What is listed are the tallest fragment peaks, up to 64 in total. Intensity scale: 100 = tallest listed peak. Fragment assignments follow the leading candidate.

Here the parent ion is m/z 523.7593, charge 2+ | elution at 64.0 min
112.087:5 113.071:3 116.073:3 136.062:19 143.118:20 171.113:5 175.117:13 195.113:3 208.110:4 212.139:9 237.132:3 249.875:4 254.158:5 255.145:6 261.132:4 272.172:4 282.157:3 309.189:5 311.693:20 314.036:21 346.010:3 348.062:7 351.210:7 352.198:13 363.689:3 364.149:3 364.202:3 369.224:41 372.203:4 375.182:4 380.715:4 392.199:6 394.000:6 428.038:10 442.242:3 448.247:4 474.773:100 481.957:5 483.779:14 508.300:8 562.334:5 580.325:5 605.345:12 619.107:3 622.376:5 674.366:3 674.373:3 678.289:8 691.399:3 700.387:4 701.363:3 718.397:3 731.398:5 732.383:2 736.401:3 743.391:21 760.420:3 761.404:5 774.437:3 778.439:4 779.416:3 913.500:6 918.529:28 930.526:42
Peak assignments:
* 175.117 = y1
* 272.172 = y2
* 369.224 = y3
* 622.376 = y5
* 311.693 = y5++
* 171.113 = b2
* 678.289 = b6
* 255.145 = y2-NH3
* 352.198 = y3-NH3
* 508.300 = y4-NH3
* 605.345 = y5-NH3
* 691.399 = y6-H3PO4
* 778.439 = y7-H3PO4
* 580.325 = b6-H3PO4
* 774.437 = b8-H3PO4
* 143.118 = a2
* 474.773 = parent-H3PO4++
* 195.113 = internal PP
* 112.087 = imm R-NH3
Putative peptide: GLSS[Phospho]PRPPR
Assignment confidence: fairly high, 95%
Alternative assignments: GLS[Phospho]SPRPPR (very low, 5%)
Positional isomers that this scan does not fully resolve.
Modified residues: phosphorylation on S4; Chemical formula: C41H72N15O15P; Calculated monoisotopic mass: 1045.5070 Da; Mass error: -2.8 ppm; Explained intensity: 47%; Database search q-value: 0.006; Observed mass: 1045.504 Da; Cleavage: one end was not made by the enzyme; Order not fixed by the main ion series: G1-L2, S3-S4, P5-R6

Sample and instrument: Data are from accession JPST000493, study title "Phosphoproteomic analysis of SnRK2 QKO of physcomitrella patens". Recorded for this sample: organism: Physcomitrella patens. Proteins were digested with trypsin. Instrument = TripleTOF 5600.